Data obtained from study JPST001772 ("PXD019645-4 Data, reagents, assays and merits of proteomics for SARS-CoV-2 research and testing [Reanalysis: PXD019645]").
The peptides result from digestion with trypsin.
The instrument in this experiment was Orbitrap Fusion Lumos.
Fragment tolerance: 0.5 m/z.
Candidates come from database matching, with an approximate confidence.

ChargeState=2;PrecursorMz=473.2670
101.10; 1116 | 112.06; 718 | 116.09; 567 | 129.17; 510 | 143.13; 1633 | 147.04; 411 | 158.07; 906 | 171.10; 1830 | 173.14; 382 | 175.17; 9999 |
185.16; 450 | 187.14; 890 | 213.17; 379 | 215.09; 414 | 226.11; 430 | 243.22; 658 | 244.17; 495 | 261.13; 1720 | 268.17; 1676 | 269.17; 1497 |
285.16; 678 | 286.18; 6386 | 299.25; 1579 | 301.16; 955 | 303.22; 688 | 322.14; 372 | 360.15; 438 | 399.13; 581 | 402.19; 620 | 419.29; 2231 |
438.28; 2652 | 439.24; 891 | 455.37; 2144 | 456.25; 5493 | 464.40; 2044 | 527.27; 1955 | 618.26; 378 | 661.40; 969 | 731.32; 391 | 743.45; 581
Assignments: 175.17 -> y1; 322.14 -> y2; 419.29 -> y3; 661.40 -> y5; 285.16 -> b2; 527.27 -> b4; 158.07 -> y1-NH3; 402.19 -> y3-NH3; 268.17 -> b2-NH3; 101.10 -> a1; 743.45 -> a6; 464.40 -> precursor-H2O++
Best hit: QRLEPFR
Probability correct: 0.98
Mods: none
Elemental formula: C42H68N14O11
Precursor error: +0.3 ppm
Cleavages seen: 4 of 6
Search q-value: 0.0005
Observed mass: 944.519 Da
Order not shown by the fragments: Q1-R2, L3-E4